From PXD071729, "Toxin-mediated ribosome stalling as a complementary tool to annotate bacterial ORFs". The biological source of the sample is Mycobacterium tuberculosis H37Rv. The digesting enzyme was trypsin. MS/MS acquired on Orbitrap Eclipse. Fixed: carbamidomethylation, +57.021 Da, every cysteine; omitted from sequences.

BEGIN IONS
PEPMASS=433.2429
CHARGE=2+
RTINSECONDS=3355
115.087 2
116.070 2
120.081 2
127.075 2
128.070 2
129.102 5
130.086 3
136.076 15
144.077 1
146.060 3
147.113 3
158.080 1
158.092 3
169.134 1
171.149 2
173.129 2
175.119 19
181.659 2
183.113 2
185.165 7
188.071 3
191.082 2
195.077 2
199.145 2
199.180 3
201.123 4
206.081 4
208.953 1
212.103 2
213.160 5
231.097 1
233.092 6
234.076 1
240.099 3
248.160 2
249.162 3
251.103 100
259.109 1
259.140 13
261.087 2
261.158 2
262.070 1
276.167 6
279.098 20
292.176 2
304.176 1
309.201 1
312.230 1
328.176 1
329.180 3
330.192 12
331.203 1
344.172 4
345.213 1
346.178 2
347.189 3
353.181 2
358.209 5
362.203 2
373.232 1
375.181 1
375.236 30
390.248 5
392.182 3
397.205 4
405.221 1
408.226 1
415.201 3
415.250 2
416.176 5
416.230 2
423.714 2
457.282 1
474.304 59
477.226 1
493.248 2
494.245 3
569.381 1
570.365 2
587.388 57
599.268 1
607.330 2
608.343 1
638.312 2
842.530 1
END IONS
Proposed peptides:
#1 DYLVVTR (prob. 99%)
Modified residues: none | Error: +0.8 ppm | Intensity explained: 72% | Bonds covered: 5 of 6 | Source protein: Putative acyl-[acyl-carrier-protein] desaturase DesA1 (desA1, P9WNZ7) | Protein's organism: Mycobacterium tuberculosis | Neutral mass: 864.471 Da
Matched peaks:
| m/z | ion |
|---|---|
| 175.119 | y1 +R |
| 276.167 | y2 +T |
| 375.236 | y3 +V |
| 474.304 | y4 +V |
| 587.388 | y5 +L |
| 279.098 | b2 +DY |
| 392.182 | b3 +L |
| 158.092 | y1-NH3 |
| 259.140 | y2-NH3 |
| 358.209 | y3-NH3 |
| 457.282 | y4-NH3 |
| 569.381 | y5-H2O |
| 570.365 | y5-NH3 |
| 261.087 | b2-H2O |
| 251.103 | a2 |
| 171.149 | VV-CO internal |
| 173.129 | VT-CO internal |
| 183.113 | VT-H2O internal |
| 185.165 | LV-CO internal |
| 199.145 | VV internal |
| 201.123 | VT internal |
| 213.160 | LV internal |
| 312.230 | LVV internal |
| 136.076 | Imm-Y |